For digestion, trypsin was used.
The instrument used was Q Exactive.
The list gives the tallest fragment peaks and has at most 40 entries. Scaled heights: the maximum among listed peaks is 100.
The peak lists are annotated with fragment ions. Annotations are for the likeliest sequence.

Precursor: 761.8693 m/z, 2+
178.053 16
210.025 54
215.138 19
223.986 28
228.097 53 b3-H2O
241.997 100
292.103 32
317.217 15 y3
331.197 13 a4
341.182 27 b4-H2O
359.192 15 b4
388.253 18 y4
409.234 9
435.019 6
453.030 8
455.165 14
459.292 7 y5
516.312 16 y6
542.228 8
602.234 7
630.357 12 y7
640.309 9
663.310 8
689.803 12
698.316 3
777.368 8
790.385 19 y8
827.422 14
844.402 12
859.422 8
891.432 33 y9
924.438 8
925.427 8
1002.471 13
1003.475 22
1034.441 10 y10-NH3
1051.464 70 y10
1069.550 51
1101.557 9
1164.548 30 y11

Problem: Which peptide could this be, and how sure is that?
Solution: GSTLLC(cam)TC(cam)NGAAGIK
Estimated confidence: high

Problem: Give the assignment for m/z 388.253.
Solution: Assignment for m/z 388.253: y4, i.e. the last 4 residues (AGIK), charge 1+.

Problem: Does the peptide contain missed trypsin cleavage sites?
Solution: Missed cleavages: none.

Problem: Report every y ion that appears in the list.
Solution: y3, y4, y5, y6, y7, y8, y9, y10 and y11.